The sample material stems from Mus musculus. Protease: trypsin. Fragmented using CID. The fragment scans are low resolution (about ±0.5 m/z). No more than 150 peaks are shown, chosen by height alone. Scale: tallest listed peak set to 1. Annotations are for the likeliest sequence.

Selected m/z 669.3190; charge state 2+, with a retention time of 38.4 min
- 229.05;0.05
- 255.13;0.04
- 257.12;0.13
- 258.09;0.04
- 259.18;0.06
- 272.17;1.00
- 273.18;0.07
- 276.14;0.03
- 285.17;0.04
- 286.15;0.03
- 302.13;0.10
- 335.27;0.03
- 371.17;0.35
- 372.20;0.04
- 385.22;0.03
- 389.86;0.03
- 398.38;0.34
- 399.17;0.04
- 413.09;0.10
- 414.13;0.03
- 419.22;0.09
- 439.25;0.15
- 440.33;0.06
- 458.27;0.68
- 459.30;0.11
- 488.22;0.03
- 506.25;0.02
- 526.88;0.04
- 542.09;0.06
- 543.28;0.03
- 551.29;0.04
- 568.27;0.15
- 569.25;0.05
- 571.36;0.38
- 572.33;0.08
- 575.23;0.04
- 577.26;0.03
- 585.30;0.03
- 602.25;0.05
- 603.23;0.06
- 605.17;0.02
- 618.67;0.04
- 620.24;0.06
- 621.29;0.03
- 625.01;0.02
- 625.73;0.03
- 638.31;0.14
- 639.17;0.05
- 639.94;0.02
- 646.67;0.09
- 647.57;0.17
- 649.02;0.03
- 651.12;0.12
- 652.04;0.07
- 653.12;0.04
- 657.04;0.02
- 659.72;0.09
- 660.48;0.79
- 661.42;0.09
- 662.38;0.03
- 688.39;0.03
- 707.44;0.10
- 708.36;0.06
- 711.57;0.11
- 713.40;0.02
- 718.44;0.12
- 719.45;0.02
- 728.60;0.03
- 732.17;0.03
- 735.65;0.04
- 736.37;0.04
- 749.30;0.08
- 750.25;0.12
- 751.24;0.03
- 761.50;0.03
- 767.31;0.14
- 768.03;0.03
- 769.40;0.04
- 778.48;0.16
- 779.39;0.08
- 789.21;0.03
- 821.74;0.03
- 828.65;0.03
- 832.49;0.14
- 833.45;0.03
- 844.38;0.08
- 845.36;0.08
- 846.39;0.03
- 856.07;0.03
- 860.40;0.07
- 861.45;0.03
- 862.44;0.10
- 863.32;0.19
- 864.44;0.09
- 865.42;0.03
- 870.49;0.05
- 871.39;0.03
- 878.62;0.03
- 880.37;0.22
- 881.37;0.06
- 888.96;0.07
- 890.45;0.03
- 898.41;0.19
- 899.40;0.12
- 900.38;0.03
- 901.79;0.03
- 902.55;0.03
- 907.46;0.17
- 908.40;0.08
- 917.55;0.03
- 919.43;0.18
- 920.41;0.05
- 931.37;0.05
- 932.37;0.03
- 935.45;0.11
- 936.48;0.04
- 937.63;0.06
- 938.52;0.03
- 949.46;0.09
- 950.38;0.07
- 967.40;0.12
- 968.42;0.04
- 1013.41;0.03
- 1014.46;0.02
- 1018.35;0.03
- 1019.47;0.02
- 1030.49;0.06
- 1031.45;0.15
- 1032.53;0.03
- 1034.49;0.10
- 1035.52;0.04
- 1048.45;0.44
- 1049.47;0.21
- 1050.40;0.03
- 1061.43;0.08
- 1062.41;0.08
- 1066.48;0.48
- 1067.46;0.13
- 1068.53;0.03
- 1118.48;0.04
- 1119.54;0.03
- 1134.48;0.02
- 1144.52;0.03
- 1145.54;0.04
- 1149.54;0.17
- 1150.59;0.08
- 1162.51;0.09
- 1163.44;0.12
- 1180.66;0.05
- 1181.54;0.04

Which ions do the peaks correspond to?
{"255.13": "y2-NH3", "272.17": "y2", "276.14": "a3", "371.17": "y3", "372.20": "y3 isotope", "419.22": "b4", "458.27": "y4", "459.30": "y4 isotope", "488.22": "b5-H2O", "506.25": "b5", "571.36": "y5", "572.33": "y5 isotope", "602.25": "b6-H2O", "603.23": "b6-NH3", "620.24": "b6", "621.29": "b6 isotope", "660.48": "p-H2O 2+", "718.44": "y6", "719.45": "y6 isotope", "749.30": "b7-H2O", "750.25": "b7-NH3", "751.24": "b7-NH3 isotope", "767.31": "b7", "832.49": "y7", "833.45": "y7 isotope", "862.44": "b8-H2O", "863.32": "b8-NH3", "864.44": "b8-NH3 isotope", "880.37": "b8", "881.37": "b8 isotope", "919.43": "y8", "920.41": "y8 isotope", "949.46": "b9-H2O", "967.40": "b9", "968.42": "b9 isotope", "1034.49": "y9", "1035.52": "y9 isotope", "1048.45": "b10-H2O", "1066.48": "b10", "1067.46": "b10 isotope", "1145.54": "b11-H2O", "1149.54": "y10", "1150.59": "y10 isotope", "1163.44": "b11"}

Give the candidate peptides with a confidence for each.
TSDDSNFLSVPR
Conf.: 99%

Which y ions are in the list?
y2, y3, y4, y5, y6, y7, y8, y9 and y10.